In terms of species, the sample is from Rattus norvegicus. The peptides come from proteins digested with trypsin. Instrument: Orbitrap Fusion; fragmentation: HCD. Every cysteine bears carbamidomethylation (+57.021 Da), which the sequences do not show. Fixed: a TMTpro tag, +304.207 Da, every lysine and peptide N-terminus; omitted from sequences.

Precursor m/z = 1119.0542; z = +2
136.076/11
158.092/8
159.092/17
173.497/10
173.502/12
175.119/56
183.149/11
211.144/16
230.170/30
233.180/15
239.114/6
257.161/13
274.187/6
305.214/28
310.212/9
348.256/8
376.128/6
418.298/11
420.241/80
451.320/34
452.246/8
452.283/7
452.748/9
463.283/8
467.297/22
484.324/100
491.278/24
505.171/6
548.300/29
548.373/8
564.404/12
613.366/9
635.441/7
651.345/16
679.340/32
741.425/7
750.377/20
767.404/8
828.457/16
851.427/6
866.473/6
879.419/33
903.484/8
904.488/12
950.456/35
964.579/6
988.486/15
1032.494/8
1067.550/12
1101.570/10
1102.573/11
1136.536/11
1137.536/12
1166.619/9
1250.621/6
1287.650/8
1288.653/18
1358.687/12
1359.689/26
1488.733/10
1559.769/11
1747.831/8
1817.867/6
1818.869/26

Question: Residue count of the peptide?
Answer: Its length is 17 residues.

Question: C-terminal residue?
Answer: Arginine, R.

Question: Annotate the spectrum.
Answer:
y4	484.324
b1	420.241
y1	175.119
b7	950.456
b6	879.419
b4	679.340
b3	548.300
intact tag	305.214
b2	491.278
y4-NH3	467.297
b5	750.377
W immonium	159.092
internal PL	211.144
a4	651.345
y7	828.457
y8	988.486
y2-NH3	257.161
y11	1358.687
b8 13C	1137.536
b8	1136.536
internal PL-CO	183.149
y9 13C	1102.573
y9	1101.570
y5	613.366
internal PLV	310.212
a2	463.283
y10	1287.650
y1-NH3	158.092
y6	741.425
y2	274.187
internal CSQE	505.171
a6	851.427
y16	1817.867
internal CSQ	376.128

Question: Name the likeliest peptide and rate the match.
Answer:
  DAGMAEAWLCSQEPLVR, 0.99

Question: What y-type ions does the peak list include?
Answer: y1, y2, y4, y5, y6, y7, y8, y9, y10, y11 and y16.

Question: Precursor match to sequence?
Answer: The calculated m/z equals 1119.0543; accordingly, the error equals -0.1 ppm.

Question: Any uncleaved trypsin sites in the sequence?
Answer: The peptide contains none.

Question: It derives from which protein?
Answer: Spectrin beta chain, non-erythrocytic 2 (Sptbn2, Q9QWN8), residues 2021 to 2037.